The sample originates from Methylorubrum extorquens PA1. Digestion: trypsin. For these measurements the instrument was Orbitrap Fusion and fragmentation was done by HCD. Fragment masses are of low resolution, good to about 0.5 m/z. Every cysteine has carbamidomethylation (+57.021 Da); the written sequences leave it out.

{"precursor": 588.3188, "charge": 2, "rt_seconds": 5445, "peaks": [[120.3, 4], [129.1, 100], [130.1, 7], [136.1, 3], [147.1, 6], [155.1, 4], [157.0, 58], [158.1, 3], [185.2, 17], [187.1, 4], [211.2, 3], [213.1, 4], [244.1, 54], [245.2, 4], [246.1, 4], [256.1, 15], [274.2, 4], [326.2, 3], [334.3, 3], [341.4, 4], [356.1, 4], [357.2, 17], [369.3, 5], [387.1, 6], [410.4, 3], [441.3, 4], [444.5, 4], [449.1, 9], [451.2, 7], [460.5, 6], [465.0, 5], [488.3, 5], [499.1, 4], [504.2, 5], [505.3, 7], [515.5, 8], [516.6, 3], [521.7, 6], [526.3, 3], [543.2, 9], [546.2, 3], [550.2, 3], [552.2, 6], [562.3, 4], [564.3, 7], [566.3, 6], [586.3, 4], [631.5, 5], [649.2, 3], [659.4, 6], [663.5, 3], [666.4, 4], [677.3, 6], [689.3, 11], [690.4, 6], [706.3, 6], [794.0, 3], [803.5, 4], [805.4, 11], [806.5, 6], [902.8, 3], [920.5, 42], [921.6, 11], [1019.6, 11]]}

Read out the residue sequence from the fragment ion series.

The neutral mass is 1174.623 Da for the 2+ precursor at m/z 588.3188.

y-ion series, C-terminus onward, starting at 19.018 (water plus a proton):
y1 147.1: +128.1 = K/Q
y2 244.1: +97.0 = P
y3 357.2: +113.1 = L/I
y? 805.4: +448.2 = an unread stretch
y? 920.5: +115.1 = D
y? 1019.6: +99.1 = V
From the end of the y ladder to the whole peptide (MH+): 156.0 = a gap (could be R, or G + V, in either order)

From a start of one proton (1.007), the b ions read from the N-terminal end:
b? 157.0: +156.0 = a gap (could be R, or G + V, in either order)
b? 256.1: +99.1 = V
b? 543.2: +287.1 = a gap (could be M + R, or T + W, in either order)
b? 706.3: +163.1 = Y

From b 543.2, y 805.4 and the neutral mass: 172.0 = a gap (could be A + T, or D + G, in either order)
From b 706.3, y 357.2 and the neutral mass: 113.1 = L/I

Result: [156.0 Da]VD[172.0 Da]YLLP(K/Q), incomplete where a mass is shown. I and L are not distinguished.

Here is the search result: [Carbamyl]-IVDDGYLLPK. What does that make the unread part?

The gap of 156.0 is [Carbamyl]-I, calculated 156.090.
The gap of 172.0 is DG, calculated 172.048.
Whole peptide: calculated 1174.623 Da, measured 1174.623.

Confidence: 0.85
Fragment matches: 129.1 is a1 | 136.1 is imm Y | 147.1 is y1 | 157.0 is b1 | 244.1 is y2 | 256.1 is b2 | 357.2 is y3 | 543.2 is b5 | 706.3 is b6 | 805.4 is y7 | 806.5 is y7 isotope | 920.5 is y8 | 921.6 is y8 isotope | 1019.6 is y9